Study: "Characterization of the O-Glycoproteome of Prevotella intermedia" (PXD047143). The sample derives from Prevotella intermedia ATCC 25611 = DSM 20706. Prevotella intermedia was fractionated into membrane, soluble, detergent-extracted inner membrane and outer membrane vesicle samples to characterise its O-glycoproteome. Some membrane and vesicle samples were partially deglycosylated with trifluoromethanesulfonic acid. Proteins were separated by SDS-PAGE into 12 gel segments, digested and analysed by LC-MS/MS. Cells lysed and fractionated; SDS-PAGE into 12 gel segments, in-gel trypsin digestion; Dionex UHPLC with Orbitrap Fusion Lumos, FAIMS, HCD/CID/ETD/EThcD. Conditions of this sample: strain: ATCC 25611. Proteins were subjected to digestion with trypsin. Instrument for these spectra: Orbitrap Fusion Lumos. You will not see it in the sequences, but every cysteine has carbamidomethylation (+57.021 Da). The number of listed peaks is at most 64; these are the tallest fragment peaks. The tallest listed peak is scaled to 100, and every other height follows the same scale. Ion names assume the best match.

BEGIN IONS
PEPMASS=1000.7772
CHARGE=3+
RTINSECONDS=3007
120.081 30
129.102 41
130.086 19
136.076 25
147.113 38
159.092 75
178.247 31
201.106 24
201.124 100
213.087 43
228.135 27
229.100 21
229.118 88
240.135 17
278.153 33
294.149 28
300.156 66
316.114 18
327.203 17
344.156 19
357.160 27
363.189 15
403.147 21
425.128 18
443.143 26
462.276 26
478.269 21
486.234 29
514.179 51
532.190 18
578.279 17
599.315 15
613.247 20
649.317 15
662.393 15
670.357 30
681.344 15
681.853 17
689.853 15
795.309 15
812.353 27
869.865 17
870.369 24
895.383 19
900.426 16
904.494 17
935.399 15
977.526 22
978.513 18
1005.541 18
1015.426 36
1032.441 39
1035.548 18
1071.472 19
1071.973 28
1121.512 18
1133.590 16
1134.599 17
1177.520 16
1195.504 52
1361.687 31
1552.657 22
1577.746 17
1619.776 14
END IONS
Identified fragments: 147.11 [y1]; 363.19 [y3]; 578.28 [y5]; 649.32 [y6]; 895.38 [y8]; 1032.44 [y9]; 1195.50 [y10]; 1552.66 [y13]; 812.35 [y14 2+]; 869.87 [y15 2+]; 1015.43 [y18 2+]; 1071.97 [y19 2+]; 1121.51 [y20 2+]; 532.19 [b5]; 129.10 [y1-H2O]; 130.09 [y1-NH3]; 443.14 [b4-H2O]; 514.18 [b5-H2O]; 613.25 [b6-H2O]; 316.11 [EDA internal]; 327.20 [VQV internal]; 403.15 [SEDA internal]; 120.08 [Imm-F]; 136.08 [Imm-Y]; 870.37 [y15 2+ M+1]
Best hit: ESEDAVQVIGSFN(deam)AEDIYHDMATNTDK (0.98)
Modified residues: deamidation on N13
Chemical formula: C126H190N32O51S
Calculated monoisotopic mass: 2999.2978 Da
Precursor mass error: +4.0 ppm
Explained intensity: 38%
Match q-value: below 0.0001